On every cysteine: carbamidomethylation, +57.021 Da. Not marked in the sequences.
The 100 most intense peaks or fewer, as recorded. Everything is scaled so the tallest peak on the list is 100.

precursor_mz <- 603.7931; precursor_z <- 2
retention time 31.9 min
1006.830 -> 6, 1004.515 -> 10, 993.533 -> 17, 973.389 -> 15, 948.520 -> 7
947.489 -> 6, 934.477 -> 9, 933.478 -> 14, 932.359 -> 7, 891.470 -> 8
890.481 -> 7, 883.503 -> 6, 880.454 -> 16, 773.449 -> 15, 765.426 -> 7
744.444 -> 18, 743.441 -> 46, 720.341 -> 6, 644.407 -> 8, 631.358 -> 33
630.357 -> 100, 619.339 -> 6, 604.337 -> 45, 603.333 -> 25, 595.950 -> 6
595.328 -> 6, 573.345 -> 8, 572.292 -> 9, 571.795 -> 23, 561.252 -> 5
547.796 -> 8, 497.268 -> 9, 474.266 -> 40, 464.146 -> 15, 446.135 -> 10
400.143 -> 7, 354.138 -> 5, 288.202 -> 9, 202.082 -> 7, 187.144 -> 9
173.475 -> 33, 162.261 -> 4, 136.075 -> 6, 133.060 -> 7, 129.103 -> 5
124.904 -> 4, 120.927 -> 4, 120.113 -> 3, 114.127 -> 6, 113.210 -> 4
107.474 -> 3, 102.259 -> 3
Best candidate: DGSGM(+15.99)IGVGELR (0.99)
Mods: oxidation on M5
Molecular formula: C48H83N15O19S
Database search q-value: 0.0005
Organism: Schizosaccharomyces japonicus
Order not fixed by the main ion series: D1-S3, G9-E10, L11-R12
Explained peaks: y2 +LR at 288.20; y4 +GE at 474.27; y5 +V at 573.35; y6 +G at 630.36; y7 +I at 743.44; y8 +M(+15.99) at 890.48; y9 +G at 947.49; b5 at 464.15; y9-CH4SO at 883.50; b5-H2O at 446.14; p-CH4SO 2+ at 571.80; internal-GSG at 202.08; p-CH4SO 2+ M+1 at 572.29; y6 M+1 at 631.36; y7 M+1 at 744.44

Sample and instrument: Source organism: Schizosaccharomyces japonicus. The proteins were cleaved with trypsin. Run on Orbitrap Fusion, fragmented with HCD.